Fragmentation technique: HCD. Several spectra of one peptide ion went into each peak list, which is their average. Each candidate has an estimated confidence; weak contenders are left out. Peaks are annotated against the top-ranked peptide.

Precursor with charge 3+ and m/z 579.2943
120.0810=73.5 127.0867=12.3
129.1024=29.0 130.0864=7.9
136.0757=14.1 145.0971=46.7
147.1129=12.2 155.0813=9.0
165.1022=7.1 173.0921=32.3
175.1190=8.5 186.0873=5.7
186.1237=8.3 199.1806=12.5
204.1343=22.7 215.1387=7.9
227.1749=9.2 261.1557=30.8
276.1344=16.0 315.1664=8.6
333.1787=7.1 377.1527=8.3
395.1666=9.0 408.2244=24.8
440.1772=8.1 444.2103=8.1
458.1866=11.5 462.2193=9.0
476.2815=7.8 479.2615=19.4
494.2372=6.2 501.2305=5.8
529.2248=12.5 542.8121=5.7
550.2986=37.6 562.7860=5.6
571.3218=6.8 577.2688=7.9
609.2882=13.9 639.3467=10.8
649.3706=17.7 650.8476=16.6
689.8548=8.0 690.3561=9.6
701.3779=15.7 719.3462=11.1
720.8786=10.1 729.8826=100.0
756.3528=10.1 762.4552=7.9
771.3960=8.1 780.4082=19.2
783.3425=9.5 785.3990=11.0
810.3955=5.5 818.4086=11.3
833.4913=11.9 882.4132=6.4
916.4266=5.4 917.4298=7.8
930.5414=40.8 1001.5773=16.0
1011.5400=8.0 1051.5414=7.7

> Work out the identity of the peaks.
120.0810 = F immonium; 129.1024 = y1-18; 130.0864 = y1-17; 145.0971 = a2; 147.1129 = y1; 155.0813 = b2-18; 173.0921 = b2; 186.1237 = y2-18; 204.1343 = y2; 261.1557 = y3; 276.1344 = internal AFG; 408.2244 = y4; 479.2615 = y5; 529.2248 = b6-18; 550.2986 = y6; 649.3706 = y7; 762.4552 = y8; 833.4913 = y9; 930.5414 = y10; 1001.5773 = y11

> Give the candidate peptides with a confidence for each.
ATGTSEM[+57.0215]APALVAAFGGK
Match probability: 0.95

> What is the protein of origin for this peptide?
PTS system glucose-specific EIICB component (ptsG, P69786), residues 395 to 412.

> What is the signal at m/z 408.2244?
m/z 408.2244: y4, the last 4 residues (FGGK), charge 1+.